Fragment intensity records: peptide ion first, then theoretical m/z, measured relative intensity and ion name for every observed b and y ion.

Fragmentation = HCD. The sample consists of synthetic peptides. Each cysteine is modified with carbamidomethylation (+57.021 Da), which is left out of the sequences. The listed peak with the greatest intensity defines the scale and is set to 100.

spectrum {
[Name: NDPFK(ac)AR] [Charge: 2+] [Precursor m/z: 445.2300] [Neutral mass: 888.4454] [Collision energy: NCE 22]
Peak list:
175.119   1 "y1" | 230.077   24 "b2" | 246.156   4 "y2" | 327.130   2 "b3" | 330.695   100 "y5++"
388.208   7 "y6++" | 416.262   6 "y3" | 563.330   8 "y4" | 660.383   62 "y5" | 775.410   1 "y6"
}

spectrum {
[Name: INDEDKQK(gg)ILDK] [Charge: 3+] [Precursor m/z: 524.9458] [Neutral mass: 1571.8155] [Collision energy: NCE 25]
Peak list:
147.113   3 "y1" | 228.134   9 "b2" | 262.140   4 "y2" | 343.161   2 "b3" | 375.224   4 "y3"
488.308   3 "y4" | 493.803   3 "y7++" | 543.265   1 "b8++" | 551.317   7 "y8++" | 615.838   7 "y9++"
673.352   61 "y10++" | 713.862   3 "b11++" | 730.373   100 "y11++" | 1085.522   1 "b8"
}

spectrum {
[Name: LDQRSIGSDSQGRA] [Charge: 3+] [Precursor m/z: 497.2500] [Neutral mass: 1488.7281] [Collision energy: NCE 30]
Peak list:
216.122   1 "y4++" | 229.118   15 "b2" | 257.143   1 "b4++" | 259.638   5 "y5++" | 300.659   6 "b5++"
303.178   24 "y3" | 317.151   2 "y6++" | 360.667   1 "y7++" | 385.711   2 "b7++" | 389.178   2 "y8++"
429.227   2 "b8++" | 431.236   22 "y4" | 486.741   4 "b9++" | 513.278   4 "b4" | 518.268   45 "y5"
567.286   11 "y11++" | 600.310   18 "b5" | 622.797   21 "b12++" | 631.316   97 "y12++" | 633.295   26 "y6"
688.829   100 "y13++" | 713.394   13 "b6" | 720.327   13 "y7" | 770.416   8 "b7" | 777.349   42 "y8"
857.448   4 "b8" | 890.433   1 "y9" | 972.474   6 "b9" | 977.465   2 "y10" | 1059.506   2 "b10"
}

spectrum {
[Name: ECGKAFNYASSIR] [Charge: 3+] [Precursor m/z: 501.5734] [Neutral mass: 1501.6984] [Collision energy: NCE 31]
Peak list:
175.119   9 "y1" | 231.637   2 "y4++" | 288.203   5 "y2" | 290.081   3 "b2" | 375.235   14 "y3"
462.267   100 "y4" | 533.304   67 "y5" | 546.234   2 "b5" | 578.809   2 "y10++" | 607.320   12 "y11++"
687.335   6 "y12++" | 693.302   3 "b6" | 696.367   24 "y6" | 807.345   4 "b7" | 810.410   7 "y7"
957.479   4 "y8" | 1028.516   6 "y9"
}

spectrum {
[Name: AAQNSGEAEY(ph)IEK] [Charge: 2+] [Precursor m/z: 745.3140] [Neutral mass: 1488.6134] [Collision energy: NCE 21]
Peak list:
143.081   8 "b2" | 147.113   10 "y1" | 271.140   22 "b3" | 276.155   13 "y2" | 385.183   21 "b4"
389.239   13 "y3" | 472.215   29 "b5" | 529.237   3 "b6" | 610.248   3 "y10++" | 632.269   16 "y4"
658.279   12 "b7" | 674.277   100 "y11++" | 709.795   15 "y12++" | 729.316   3 "b8" | 761.312   14 "y5"
832.349   43 "y6" | 858.359   8 "b9" | 961.391   4 "y7" | 1018.413   56 "y8" | 1101.388   10 "b10"
1105.445   42 "y9" | 1214.473   10 "b11" | 1219.488   59 "y10" | 1343.515   12 "b12"
}

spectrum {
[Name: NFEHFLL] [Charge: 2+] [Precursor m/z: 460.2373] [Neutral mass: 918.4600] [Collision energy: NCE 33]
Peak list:
132.102   100 "y1" | 245.186   13 "y2" | 262.119   10 "b2" | 391.161   6 "b3" | 528.220   59 "b4"
529.313   12 "y4" | 658.356   10 "y5" | 675.289   54 "b5" | 788.373   13 "b6" | 805.424   8 "y6"
}

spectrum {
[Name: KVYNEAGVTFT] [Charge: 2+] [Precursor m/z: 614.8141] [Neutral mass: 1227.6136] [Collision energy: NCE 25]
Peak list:
120.066   19 "y1" | 228.171   3 "b2" | 267.134   60 "y2" | 368.182   15 "y3" | 381.693   2 "b7++"
391.234   5 "b3" | 431.227   5 "b8++" | 481.751   27 "b9++" | 505.277   2 "b4" | 524.271   3 "y5"
555.285   3 "b10++" | 595.309   3 "y6" | 634.320   8 "b5" | 705.357   13 "b6" | 762.378   18 "b7"
838.394   1 "y8" | 861.446   78 "b8" | 962.494   100 "b9" | 1001.457   1 "y9" | 1109.563   20 "b10"
}